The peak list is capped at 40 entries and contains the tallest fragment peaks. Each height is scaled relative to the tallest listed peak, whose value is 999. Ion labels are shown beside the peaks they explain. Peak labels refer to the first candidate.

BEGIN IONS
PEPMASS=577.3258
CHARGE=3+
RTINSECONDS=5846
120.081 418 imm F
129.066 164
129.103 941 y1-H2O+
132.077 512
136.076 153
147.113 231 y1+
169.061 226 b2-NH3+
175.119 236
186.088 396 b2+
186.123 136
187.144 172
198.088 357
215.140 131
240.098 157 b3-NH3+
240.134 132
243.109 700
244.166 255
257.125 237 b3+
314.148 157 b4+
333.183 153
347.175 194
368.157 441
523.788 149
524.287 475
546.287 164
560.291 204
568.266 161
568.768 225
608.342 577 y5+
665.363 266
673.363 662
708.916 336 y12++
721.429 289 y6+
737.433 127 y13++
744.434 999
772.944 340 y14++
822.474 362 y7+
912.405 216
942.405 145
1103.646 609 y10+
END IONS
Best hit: GQAGQK[Carbamidomethyl]PALTIGEFKK
Confidence: favoured
Measured neutral mass: 1728.956 Da

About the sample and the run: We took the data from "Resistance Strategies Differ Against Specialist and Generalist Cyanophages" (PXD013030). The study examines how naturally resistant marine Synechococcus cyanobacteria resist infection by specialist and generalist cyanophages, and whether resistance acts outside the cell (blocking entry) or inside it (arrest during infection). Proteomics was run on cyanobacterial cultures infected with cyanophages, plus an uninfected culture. Proteolysis was carried out with trypsin. Instrument: Q Exactive, HCD.